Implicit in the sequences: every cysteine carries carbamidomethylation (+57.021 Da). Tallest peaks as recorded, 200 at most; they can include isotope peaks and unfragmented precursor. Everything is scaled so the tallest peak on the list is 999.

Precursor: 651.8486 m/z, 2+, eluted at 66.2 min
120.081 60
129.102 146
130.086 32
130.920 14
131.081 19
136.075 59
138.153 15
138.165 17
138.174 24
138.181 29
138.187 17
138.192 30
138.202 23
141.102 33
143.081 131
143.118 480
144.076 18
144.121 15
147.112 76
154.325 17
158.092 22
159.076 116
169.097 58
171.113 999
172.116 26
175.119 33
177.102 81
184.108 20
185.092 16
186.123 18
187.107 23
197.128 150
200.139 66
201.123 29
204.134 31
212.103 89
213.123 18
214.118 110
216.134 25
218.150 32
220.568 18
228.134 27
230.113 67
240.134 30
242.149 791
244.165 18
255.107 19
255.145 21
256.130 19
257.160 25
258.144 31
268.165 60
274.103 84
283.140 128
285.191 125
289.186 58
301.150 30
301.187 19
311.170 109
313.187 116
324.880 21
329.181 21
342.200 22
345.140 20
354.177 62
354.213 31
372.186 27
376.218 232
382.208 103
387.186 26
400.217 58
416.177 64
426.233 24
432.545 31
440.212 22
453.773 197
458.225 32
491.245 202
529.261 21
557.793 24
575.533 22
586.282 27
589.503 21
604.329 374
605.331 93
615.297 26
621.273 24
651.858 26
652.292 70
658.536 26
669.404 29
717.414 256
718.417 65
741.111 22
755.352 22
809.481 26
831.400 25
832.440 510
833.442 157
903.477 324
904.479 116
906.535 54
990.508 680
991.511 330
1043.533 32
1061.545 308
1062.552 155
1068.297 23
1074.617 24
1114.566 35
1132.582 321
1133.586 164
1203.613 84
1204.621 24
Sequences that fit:
#1 VAAASADILDSAAK (confident)
Mods: none | Formula: C55H95N15O21 | Error: -0.0 ppm | Cleavages seen: 13 of 13 | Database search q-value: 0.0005 | Observed mass: 1301.683 Da | Order not shown by the fragments: none
Peak identities: 129.102 y1-H2O, 130.086 y1-NH3, 131.081 internal AS-CO, 143.081 internal AA, 143.118 a2, 144.121 a2 iso1, 147.112 y1, 159.076 internal AS, 171.113 b2, 172.116 b2 iso1, 200.139 y2-H2O, 201.123 y2-NH3, 212.103 internal AAS-H2O, 214.118 internal AAA, 218.150 y2, 230.113 internal AAS, 242.149 b3, 274.103 internal SAD, 285.191 a4, 289.186 y3, 301.150 internal AAAS, 313.187 b4, 342.200 internal DIL, 345.140 internal ASAD, 376.218 y4, 382.208 b5-H2O, 387.186 internal SADI, 400.217 b5, 491.245 y5, 557.793 y12-H2O 2+, 586.282 b7, 604.329 y6, 605.331 y6 iso1, 717.414 y7, 718.417 y7 iso1, 832.440 y8, 833.442 y8 iso1, 903.477 y9, 904.479 y9 iso1, 990.508 y10, 991.511 y10 iso1, 1043.533 y11-H2O, 1061.545 y11, 1062.552 y11 iso1, 1114.566 y12-H2O, 1132.582 y12, 1133.586 y12 iso1, 1203.613 y13, 1204.621 y13 iso1

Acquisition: organism=Triticum aestivum. Recorded for this sample: material: leaf. The peptides come from proteins digested with trypsin. Source instrument: Orbitrap Fusion.